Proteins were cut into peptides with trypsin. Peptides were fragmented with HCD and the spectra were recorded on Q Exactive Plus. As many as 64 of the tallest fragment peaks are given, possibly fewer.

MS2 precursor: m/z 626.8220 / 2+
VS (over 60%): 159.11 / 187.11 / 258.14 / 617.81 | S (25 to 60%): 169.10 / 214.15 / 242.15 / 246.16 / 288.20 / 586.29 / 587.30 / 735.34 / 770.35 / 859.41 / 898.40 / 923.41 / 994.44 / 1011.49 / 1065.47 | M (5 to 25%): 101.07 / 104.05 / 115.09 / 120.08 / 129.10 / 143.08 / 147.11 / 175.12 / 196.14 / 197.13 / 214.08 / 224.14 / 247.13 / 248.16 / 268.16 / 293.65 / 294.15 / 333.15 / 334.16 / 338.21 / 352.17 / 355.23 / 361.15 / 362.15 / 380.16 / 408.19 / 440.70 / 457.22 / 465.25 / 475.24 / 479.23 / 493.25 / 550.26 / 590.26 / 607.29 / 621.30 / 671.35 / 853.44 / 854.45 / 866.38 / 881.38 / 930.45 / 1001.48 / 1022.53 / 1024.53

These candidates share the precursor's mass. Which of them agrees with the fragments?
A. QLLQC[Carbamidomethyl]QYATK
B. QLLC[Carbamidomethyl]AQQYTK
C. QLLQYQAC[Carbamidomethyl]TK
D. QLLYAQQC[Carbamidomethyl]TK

It's C: QLLQYQAC[Carbamidomethyl]TK. Count of matched b and y ions: 7 for A, 7 for B, 10 for C and 8 for D.

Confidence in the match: confident
Assigned peaks:
| m/z | ion |
|---|---|
| 101.07 | a1 |
| 129.10 | y1-H2O |
| 147.11 | y1 |
| 214.15 | a2 |
| 224.14 | b2-H2O |
| 242.15 | b2 |
| 248.16 | y2 |
| 338.21 | b3-NH3 |
| 355.23 | b3 |
| 408.19 | y3 |
| 440.70 | y7-H2O 2+ |
| 479.23 | y4 |
| 590.26 | y5-NH3 |
| 607.29 | y5 |
| 617.81 | p-H2O 2+ |
| 770.35 | y6 |
| 881.38 | y7-NH3 |
| 898.40 | y7 |
| 1011.49 | y8 |
Apparently also in the isolation window: SVAAGMNAM[Oxidation]DLR [z=2] - y1 175.12, b2 187.11, b3 258.14, y2 288.20, y4 550.26, y5 621.30, y6 735.34, y7 866.38, y8 923.41, y9 994.44, y10 1065.47